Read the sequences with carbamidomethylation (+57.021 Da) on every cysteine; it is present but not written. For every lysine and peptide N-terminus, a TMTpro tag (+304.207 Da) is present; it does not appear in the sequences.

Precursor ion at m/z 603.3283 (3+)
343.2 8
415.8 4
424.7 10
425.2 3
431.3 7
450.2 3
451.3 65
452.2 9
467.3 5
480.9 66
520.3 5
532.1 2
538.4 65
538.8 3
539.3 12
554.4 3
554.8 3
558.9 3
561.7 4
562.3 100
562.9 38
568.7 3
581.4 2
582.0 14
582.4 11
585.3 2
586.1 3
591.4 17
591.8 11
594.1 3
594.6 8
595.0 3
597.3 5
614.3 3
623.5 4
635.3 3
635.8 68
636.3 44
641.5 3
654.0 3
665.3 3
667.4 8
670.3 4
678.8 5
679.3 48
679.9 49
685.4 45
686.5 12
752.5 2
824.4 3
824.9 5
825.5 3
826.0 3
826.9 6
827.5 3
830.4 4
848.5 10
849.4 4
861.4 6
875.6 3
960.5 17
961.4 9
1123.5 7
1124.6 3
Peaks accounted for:
y1+ +K 451.3
y2+ +S 538.4
y3+ +F 685.4
y3++ 343.2
y4+ +Y 848.5
y4++ 424.7
b5+ 861.4
b5++ 431.3
b6+ +V 960.5
b6++ 480.9
b7+ +Y 1123.5
b7++ 562.3
b8++ +F 635.8
b9++ +S 679.3
y3-H2O+ 667.4
y4-H2O+ 830.4
y1+ isotope 452.2
y3+ isotope 686.5
y4+ isotope 849.4
b6+ isotope 961.4
b7+ isotope 1124.6
Peptide call: QSPEDVYFSK
Confidence: 99%
Modifications: only the fixed ones
Chemical formula: C70[13C]14H128N14[15N]4O25
Monoisotopic mass: 1806.9649 Da
Error: -1.0 ppm
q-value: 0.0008
From protein: Ephrin type-A receptor 2 (EPHA2, P29317)
Location: 569-578
Precursor neutral mass: 1806.963 Da

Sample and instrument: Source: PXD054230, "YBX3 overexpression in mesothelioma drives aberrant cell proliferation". Derived from Homo sapiens. The sample: material: cultured cells; mixed conditions: mesothelioma patient-derived cell lines 7T, 8T, 13T and healthy primary control cells. The sample was digested using trypsin. MS2 spectra: CID, acquired on Orbitrap Fusion Lumos. Fragment tolerance: 0.5 m/z.